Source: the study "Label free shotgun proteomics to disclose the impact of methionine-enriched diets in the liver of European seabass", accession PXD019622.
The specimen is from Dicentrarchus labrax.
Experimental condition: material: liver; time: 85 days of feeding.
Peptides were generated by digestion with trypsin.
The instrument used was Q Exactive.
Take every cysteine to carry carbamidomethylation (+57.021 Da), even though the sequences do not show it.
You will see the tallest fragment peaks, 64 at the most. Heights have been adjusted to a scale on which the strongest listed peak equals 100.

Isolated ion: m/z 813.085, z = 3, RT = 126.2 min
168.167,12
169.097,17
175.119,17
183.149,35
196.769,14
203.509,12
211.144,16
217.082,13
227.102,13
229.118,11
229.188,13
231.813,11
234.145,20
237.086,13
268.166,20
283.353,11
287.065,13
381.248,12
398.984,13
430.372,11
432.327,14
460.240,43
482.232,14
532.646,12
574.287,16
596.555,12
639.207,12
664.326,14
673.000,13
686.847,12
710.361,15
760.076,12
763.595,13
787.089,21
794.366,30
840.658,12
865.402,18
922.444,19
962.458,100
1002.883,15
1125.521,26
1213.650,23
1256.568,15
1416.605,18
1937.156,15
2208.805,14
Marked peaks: y2 (234.145) | b3 (268.166) | b4 (381.248) | y4 (460.240) | y5 (574.287) | b7 (710.361) | y7 (794.366) | y8 (865.402) | y9 (962.458) | y10 (1125.521) | b11 (1213.650)
Leading candidate: LGPLAEEFKDLVYPAGYNPESK, probability 98%
Modified residues: none | Chemical formula: C113H169N25O35 | Theoretical neutral mass: 2436.2213 Da | Cleavages seen: 11 of 21 | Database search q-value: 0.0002 | Neutral mass: 2436.233 Da